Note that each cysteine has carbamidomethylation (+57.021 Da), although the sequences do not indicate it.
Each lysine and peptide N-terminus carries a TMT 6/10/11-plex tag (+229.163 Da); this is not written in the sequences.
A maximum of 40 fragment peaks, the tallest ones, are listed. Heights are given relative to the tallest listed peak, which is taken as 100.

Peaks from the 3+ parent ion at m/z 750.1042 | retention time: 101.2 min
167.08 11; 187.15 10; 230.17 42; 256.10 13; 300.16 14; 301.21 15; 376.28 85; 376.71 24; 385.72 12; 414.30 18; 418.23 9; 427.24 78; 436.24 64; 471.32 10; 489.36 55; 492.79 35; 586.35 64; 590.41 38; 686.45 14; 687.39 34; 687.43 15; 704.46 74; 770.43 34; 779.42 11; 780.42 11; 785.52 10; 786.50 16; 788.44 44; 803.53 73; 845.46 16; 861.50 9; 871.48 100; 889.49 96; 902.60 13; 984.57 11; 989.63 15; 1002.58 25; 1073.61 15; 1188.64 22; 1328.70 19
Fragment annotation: 230.17 = tag ion, 300.16 = internal LAD, 301.21 = b1, 376.28 = y1, 414.30 = b2, 471.32 = b3, 489.36 = y2, 586.35 = b4, 590.41 = y3, 686.45 = y4-H2O, 687.39 = b5, 687.43 = y4-NH3, 704.46 = y4, 770.43 = b6-H2O, 785.52 = y5-H2O, 786.50 = y5-NH3, 788.44 = b6, 803.53 = y5, 861.50 = a7, 871.48 = b7-H2O, 889.49 = b7, 902.60 = y6, 984.57 = b8-H2O, 989.63 = y7, 1002.58 = b8, 1073.61 = b9, 1188.64 = b10, 1328.70 = b12-H2O
Candidate: AIGDTTTLADASVVNTLK, 99%
Monoisotopic mass: 2247.2728 Da | Precursor error: +8.0 ppm | Bonds covered: 17 of 17 | Measured neutral mass: 2247.291 Da | Order not fixed by the main ion series: none

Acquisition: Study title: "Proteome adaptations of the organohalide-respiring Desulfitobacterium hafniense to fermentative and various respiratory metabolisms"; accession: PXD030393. The analysed material came from Desulfitobacterium hafniense DCB-2. Sample conditions: strain: DCB-2; material: cells; extract: OFF-Gel peptide fraction; fraction: 01. Proteins were subjected to digestion with trypsin. How were the spectra acquired? On Orbitrap Fusion Lumos, using HCD.